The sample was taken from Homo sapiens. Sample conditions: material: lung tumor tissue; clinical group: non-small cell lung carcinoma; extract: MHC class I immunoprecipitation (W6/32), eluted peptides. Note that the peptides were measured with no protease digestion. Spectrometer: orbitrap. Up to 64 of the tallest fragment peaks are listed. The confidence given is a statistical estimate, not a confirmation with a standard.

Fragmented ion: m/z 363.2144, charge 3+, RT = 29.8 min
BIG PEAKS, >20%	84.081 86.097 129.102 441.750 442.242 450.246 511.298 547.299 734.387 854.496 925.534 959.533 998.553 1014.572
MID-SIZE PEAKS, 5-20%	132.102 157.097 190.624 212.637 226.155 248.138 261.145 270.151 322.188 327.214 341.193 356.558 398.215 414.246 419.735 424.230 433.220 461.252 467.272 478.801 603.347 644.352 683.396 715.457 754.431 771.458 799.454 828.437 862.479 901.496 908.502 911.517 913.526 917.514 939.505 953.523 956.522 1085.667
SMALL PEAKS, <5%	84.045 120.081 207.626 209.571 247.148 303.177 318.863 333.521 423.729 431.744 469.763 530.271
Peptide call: KPKMVRDTL
How sure: almost certain
Molecular formula: C47H86N14O13S; Precursor error: -0.5 ppm; Backbone bonds with an ion: 5 of 8; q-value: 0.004; Protein match: Probable E3 ubiquitin-protein ligase IRF2BPL (IRF2BPL, Q9H1B7); Organism: Homo sapiens
Ion assignments: imm(K-NH3) (84.08), imm(L/I) (86.10), y1 (132.10), b2 (226.16), b7-NH3++ (419.74), y7++ (431.74), b8-H2O++ (469.76), y5 (603.35), y6 (734.39), y7 (862.48), b8-NH3 (939.51), y8 (959.53)